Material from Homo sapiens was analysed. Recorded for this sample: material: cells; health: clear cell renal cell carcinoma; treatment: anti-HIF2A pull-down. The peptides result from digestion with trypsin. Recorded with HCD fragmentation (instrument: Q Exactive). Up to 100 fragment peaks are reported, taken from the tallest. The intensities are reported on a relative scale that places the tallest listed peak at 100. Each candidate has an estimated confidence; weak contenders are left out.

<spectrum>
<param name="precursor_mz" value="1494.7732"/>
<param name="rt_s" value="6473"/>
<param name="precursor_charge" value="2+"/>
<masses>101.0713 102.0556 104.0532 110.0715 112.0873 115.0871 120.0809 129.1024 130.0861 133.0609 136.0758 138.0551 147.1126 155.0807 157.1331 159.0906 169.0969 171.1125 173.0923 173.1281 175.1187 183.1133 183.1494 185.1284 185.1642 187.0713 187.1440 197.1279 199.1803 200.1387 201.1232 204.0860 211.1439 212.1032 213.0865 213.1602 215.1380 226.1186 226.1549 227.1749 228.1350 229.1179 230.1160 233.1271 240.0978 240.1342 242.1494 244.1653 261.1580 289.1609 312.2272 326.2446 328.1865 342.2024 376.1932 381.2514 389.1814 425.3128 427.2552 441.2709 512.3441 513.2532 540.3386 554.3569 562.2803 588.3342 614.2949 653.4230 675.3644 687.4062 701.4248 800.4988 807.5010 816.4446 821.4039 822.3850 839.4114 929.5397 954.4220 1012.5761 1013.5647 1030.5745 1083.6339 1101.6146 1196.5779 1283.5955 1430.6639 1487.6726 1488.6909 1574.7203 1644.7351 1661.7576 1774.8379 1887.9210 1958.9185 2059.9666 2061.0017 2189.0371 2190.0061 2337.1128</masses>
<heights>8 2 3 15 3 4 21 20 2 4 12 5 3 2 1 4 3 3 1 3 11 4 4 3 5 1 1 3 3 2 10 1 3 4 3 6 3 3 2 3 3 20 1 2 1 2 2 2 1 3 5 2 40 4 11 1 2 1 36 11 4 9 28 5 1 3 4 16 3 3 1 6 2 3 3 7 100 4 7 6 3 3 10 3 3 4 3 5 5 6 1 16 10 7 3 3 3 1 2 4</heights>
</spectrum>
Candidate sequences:
1. DLVVLLFETALLSSGFSLEDPQTHSNR (99%)
Mods: none; Molecular formula: C133H210N34O44; Precursor mass error: +2.6 ppm; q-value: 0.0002
Annotation:
y1: 175.12
y2: 289.16
y3: 376.19
y4: 513.25
y5: 614.29
y7: 839.41
y10: 1196.58
y11: 1283.60
y12: 1430.66
y13: 1487.67
y14: 1574.72
y15: 1661.76
y16: 1774.84
y17: 1887.92
y20: 2189.04
b2: 229.12
b3: 328.19
b4: 427.26
b5: 540.34
b6: 653.42
b7: 800.50
b8: 929.54
b9: 1030.57
b10: 1101.61
y7-H2O: 821.40
y7-NH3: 822.39
y15-NH3: 1644.74
b9-H2O: 1012.58
a2: 201.12
a5: 512.34
internal TA-H2O: 155.08
internal AL-CO: 157.13
internal TA: 173.09
internal AL: 185.13
internal LV-CO: 185.16
internal LL-CO: 199.18
internal DP: 213.09
internal LV: 213.16
internal PQ: 226.12
internal LL: 227.17
internal LF: 261.16
internal LVV: 312.23
internal VLL: 326.24
internal LVVL: 425.31
imm Q: 101.07
imm E: 102.06
imm H: 110.07
imm R-NH3: 112.09
imm F: 120.08